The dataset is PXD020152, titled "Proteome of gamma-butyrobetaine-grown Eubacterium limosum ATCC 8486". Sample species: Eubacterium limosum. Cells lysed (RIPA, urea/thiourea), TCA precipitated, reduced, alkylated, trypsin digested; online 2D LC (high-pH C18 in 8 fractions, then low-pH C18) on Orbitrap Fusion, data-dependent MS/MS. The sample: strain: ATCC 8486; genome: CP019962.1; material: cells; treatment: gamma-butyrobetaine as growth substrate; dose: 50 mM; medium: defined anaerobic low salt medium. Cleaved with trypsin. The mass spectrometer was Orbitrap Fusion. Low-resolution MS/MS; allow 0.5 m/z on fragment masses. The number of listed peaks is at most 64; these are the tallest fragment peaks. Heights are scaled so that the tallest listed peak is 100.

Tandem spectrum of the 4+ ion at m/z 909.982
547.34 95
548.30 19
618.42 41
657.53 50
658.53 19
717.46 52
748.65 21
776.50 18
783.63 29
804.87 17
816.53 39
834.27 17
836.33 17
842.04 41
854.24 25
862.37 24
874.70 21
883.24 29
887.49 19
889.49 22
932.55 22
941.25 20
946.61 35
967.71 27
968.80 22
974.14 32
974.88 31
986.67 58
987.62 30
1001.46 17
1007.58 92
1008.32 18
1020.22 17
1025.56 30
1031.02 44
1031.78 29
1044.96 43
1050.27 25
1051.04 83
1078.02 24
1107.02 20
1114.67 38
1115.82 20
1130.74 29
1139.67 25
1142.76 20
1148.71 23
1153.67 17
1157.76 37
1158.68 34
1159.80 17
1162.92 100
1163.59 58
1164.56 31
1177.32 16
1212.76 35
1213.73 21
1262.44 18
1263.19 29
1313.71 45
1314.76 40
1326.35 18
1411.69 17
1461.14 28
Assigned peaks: 547.34 [y5] | 618.42 [y6 +A] | 717.46 [y7 +V] | 816.53 [y8 +V] | 986.67 [y10 +GL] | 1114.67 [y11 +Q] | 1213.73 [y12 +V] | 1050.27 [y21++] | 1162.92 [y24++ +PGA] | 1157.76 [b12] | 1313.71 [b13 +R] | 657.53 [b13++] | 862.37 [b18++] | 1020.22 [b21++ +DSL] | 1148.71 [b24++ +DAA] | 1212.76 [b25++ +Q] | 1262.44 [b26++ +V] | 1326.35 [b27++ +Q] | 1461.14 [b30++ +GLV] | 1153.67 [y24-H2O++] | 1139.67 [b12-H2O or b24-H2O++] | 548.30 [y5 isotope] | 987.62 [y10 isotope] | 1115.82 [y11 isotope] | 1158.68 [b12 isotope] | 1314.76 [b13 isotope]
Sequence: ATDTVLSIGDAIRPGANADSLDAAQVQGLVVAGELTK
Posterior probability: 0.90
Alternative assignments: -
PTMs: none
Calculated mass: 3635.9006 Da
Explained intensity: 46%
Residues the ladder does not order: A1-I12, P14-A16, N17-A18, D19-L21, D22-A24, G28-L29, G33-K37